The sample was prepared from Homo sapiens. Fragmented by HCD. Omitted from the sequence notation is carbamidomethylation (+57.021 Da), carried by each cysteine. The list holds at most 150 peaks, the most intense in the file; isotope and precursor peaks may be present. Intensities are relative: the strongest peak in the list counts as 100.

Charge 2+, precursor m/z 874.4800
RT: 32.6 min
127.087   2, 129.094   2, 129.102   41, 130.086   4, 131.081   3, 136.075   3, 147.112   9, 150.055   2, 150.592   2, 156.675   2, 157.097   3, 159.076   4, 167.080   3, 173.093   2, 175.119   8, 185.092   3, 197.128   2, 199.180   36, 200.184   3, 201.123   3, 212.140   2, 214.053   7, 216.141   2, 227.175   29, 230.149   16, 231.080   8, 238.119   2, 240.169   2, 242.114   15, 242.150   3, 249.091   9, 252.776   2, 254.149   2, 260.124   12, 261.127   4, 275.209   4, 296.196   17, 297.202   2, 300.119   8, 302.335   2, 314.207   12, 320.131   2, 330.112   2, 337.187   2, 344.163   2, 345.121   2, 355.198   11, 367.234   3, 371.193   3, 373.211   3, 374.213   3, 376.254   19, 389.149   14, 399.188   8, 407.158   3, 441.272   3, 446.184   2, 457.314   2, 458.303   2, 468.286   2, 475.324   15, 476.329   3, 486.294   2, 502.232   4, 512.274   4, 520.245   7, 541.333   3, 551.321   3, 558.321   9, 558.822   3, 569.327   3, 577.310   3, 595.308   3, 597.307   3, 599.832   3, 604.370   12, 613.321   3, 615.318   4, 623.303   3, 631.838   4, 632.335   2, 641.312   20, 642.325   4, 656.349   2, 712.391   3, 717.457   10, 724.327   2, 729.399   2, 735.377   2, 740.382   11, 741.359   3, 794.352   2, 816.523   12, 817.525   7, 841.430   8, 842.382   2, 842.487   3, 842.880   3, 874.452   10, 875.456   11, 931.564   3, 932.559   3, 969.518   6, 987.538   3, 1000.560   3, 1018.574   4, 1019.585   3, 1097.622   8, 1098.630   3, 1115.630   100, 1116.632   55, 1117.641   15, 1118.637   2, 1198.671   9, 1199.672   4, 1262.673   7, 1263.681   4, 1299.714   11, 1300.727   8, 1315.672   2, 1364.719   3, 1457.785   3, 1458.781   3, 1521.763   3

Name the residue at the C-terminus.
Lysine, written K.

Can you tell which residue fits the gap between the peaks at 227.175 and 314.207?
The step is 87.032; serine (S) has residue mass 87.032 and matches it.

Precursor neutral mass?
1746.945 Da [(m/z − 1.00728) × 2].

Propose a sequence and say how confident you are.
1) LLSATM[Oxidation]PSDVLEVTKK	99%

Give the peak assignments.
147.112 y1 +K, 275.209 y2 +K, 376.254 y3 +T, 475.324 y4 +V, 604.370 y5 +E, 717.457 y6 +L, 816.523 y7 +V, 931.564 y8 +D, 1018.574 y9 +S, 1115.630 y10 +P, 558.321 y10(2+), 1262.673 y11 +M[Oxidation], 631.838 y11(2+), 1521.763 y14 +SAT, 227.175 b2 +LL, 314.207 b3 +S, 486.294 b5 +AT, 129.102 y1-18, 130.086 y1-17, 457.314 y4-18, 458.303 y4-17, 1000.560 y9-18, 1097.622 y10-18, 1198.671 y11-64, 1299.714 y12-64, 1457.785 y14-64, 296.196 b3-18, 367.234 b4-18, 468.286 b5-18, 569.327 b6-64, 615.318 b6-18, 199.180 a2, 842.487 p-64(2+), 131.081 int(SA-28), 157.097 int(PS-28), 159.076 int(SA), 167.080 int(PS-18), 173.093 int(AT), 185.092 int(PS), 201.123 int(LS), 212.140 int(TK-18), 230.149 int(TK), 231.080 int(TM[Oxidation]-18), 242.114 int(SAT-18), 249.091 int(TM[Oxidation]), 260.124 int(SAT), 300.119 int(PSD), 320.131 int(ATM[Oxidation]), 373.211 int(LSAT), 399.188 int(PSDV), 407.158 int(SATM[Oxidation]), 441.272 int(VLEV), 512.274 int(PSDVL), 641.312 int(PSDVLE), 200.184 a2+i, 261.127 int(SAT)+i, 297.202 b3-18+i, 476.329 y4+i, 558.822 y10(2+)+i, 632.335 y11(2+)+i, 817.525 y7+i, 932.559 y8+i, 1019.585 y9+i, 1098.630 y10-18+i, 1116.632 y10+i, 1117.641 y10+2i, 1118.637 y10+3i, 1199.672 y11-64+i, 1263.681 y11+i, 1300.727 y12-64+i, 1458.781 y14-64+i

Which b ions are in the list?
b2, b3 and b5.

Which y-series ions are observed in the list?
y1, y2, y3, y4, y5, y6, y7, y8, y9, y10, y11 and y14.

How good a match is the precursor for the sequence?
The calculated m/z is 874.4791, so the error is +1.0 ppm.

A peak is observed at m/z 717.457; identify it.
The ion y6 accounts for m/z 717.457: the last 6 residues (LEVTKK), charge 1+.